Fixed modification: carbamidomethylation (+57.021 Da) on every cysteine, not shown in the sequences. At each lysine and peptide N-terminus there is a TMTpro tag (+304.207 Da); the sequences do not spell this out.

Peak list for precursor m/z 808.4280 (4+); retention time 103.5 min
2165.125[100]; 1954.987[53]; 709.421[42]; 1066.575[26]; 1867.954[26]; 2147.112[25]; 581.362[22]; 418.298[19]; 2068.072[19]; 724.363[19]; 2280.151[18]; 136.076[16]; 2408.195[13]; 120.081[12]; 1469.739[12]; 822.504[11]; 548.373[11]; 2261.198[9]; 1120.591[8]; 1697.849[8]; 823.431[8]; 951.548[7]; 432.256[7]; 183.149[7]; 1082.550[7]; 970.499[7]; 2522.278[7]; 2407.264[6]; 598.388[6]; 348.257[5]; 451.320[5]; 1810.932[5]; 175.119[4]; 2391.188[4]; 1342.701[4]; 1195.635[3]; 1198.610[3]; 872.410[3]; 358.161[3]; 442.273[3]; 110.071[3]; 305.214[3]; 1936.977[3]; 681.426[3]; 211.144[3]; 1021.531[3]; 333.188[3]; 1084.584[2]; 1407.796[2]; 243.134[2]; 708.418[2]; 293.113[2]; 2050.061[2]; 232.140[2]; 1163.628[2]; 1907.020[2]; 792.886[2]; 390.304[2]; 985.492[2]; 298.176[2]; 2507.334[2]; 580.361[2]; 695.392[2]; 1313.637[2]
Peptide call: LYQLEDPLSGILDRDDIFVYEVTGR
Probability: 99%
Mods: only the fixed ones; Formula: C140[13C]7H229N33[15N]2O46; Matched intensity: 86%; Bond coverage: 22 of 24; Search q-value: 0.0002; Species: Rattus norvegicus; Neutral mass: 3229.683 Da; Stretches of unproven order: D16-I17, Y20-E21
Ion assignments: F immonium at 120.08, Y immonium at 136.08, y1 at 175.12, int. PL-CO at 183.15, int. PL at 211.14, y2 at 232.14, int. LE at 243.13, int. YE at 293.11, int. PLS at 298.18, cleaved tag at 305.21, y3 at 333.19, int. LED at 358.16, a1 at 390.30, b1 at 418.30, y4 at 432.26, b2 at 581.36, a3 at 681.43, b3 at 709.42, y6 at 724.36, y13++ at 792.89, b4 at 822.50, y7 at 823.43, b5 at 951.55, y8 at 970.50, b6 at 1066.58, b7 at 1163.63, b18-H2O++ at 1195.64, y10 at 1198.61, y11 at 1313.64, y12 at 1469.74, y14 at 1697.85, y15 at 1810.93, y16 at 1867.95, y17-H2O at 1936.98, y17 at 1954.99, y18-H2O at 2050.06, y18 at 2068.07, y19-H2O at 2147.11, y19 at 2165.13, b17 at 2261.20, y20 at 2280.15, y21-H2O at 2391.19, b19 at 2507.33, y22 at 2522.28

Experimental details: Sampled organism(s): Rattus norvegicus. Peptides were produced with trypsin as the protease. The instrument was Q Exactive HF.